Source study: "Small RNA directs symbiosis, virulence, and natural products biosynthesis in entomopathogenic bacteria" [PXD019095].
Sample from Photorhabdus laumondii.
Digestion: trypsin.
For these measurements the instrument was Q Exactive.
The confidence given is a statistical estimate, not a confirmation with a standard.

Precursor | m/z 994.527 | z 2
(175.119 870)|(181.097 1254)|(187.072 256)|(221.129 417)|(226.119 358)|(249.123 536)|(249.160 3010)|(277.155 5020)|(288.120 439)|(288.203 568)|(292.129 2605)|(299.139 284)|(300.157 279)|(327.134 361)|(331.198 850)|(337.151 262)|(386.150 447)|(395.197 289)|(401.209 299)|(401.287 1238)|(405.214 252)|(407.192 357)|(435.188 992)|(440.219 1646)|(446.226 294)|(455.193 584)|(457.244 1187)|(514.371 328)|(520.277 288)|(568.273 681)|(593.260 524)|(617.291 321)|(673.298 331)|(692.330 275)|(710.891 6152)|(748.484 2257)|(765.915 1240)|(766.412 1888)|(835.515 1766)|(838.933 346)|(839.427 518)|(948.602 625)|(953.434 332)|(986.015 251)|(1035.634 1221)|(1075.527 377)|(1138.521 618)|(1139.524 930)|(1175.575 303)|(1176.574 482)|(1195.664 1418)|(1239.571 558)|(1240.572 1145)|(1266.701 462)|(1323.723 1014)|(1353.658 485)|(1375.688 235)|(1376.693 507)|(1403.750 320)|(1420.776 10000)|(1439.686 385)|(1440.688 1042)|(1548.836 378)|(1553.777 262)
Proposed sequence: LYYQPGAC[+57.0215]SLSPHIILR
Probability correct: 99%
Mods: carbamidomethylation on C8
Calculated monoisotopic mass: 1987.0350 Da
Matched intensity: 74%
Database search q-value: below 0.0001
Protein: Glutathione transferase GstA (gstA, A0A6L9JLU7)
Precursor neutral mass: 1987.039 Da
Stretches of unproven order: L1-Y2, P12-H13
Assignments: 175.119 y1, 288.203 y2, 401.287 y3, 514.371 y4, 748.484 y6, 835.515 y7, 948.602 y8, 1035.634 y9, 1195.664 y10, 1266.701 y11, 1323.723 y12, 1420.776 y13, 710.891 y13^2, 1548.836 y14, 277.155 b2, 440.219 b3, 568.273 b4, 1240.572 b11, 1403.750 y13-NH3, 765.915 y14-H2O^2, 766.412 y14-NH3^2, 249.160 a2, 986.015 p-NH3^2, 226.119 QP internal, 292.129 YQ internal, 299.139 YY-CO internal, 327.134 YY internal, 386.150 PGAC[+57.0215] internal, 455.193 YYQ internal
Probable co-eluting peptide: FTGEISLTGQNFVM[+15.9949]DPSK/2 at m/z 993.98, with 249.123 b2, 331.198 y3, 435.188 b4, 446.226 y4, 593.260 y5, 692.330 y6, 953.434 y8, 1138.521 y10, 1239.571 y11, 1439.686 y13